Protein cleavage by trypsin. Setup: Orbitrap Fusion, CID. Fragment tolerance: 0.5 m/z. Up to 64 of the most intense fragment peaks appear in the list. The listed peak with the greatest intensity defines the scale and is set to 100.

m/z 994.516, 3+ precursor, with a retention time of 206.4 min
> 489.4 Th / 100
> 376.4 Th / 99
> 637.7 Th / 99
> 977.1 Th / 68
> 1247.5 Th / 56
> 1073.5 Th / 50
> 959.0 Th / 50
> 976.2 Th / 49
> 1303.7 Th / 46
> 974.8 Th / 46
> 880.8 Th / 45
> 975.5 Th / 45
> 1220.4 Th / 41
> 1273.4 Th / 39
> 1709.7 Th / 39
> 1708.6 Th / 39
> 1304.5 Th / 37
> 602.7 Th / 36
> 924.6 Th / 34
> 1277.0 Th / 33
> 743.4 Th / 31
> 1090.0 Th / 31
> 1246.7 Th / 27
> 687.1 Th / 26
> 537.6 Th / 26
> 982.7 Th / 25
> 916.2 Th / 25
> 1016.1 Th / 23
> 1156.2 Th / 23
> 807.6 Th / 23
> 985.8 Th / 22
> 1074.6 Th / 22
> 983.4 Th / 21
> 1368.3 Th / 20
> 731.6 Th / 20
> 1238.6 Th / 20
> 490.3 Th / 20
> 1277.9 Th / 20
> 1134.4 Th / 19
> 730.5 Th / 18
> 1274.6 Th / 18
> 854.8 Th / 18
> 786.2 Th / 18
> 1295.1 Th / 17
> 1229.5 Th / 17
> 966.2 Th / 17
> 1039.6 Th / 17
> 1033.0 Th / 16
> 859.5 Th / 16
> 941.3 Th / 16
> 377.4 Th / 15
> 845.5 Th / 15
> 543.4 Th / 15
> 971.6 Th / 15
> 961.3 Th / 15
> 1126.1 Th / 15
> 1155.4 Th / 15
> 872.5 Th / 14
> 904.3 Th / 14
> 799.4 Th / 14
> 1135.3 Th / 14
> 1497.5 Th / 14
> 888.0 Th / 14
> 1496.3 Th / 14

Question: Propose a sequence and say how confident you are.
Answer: DNSILEMTETSFQIVSLNNDQLLK(tmt)
Match confidence: near certain

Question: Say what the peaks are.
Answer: 376.4 is y(1), 377.4 is y(1) M+1, 489.4 is y(2), 490.3 is y(2) M+1, 543.4 is b(5), 687.1 is y(10)^2+, 730.5 is y(4), 743.4 is y(11)^2+, 786.2 is b(7)-NH3, 807.6 is y(12)^2+, 845.5 is y(5), 854.8 is b(15)^2+, 880.8 is y(13)^2+, 904.3 is b(8), 924.6 is y(14)^2+, 974.8 is y(15)^2+, 1039.6 is y(16)^2+, 1073.5 is y(7), 1074.6 is y(7) M+1, 1090.0 is y(17)^2+, 1134.4 is b(10), 1135.3 is b(10) M+1, 1155.4 is y(18)^2+, 1220.4 is y(19)^2+, 1247.5 is b(22)^2+, 1273.4 is y(9), 1274.6 is y(9) M+1, 1277.0 is y(20)^2+, 1303.7 is b(23)^2+, 1708.6 is b(15), 1709.7 is b(15) M+1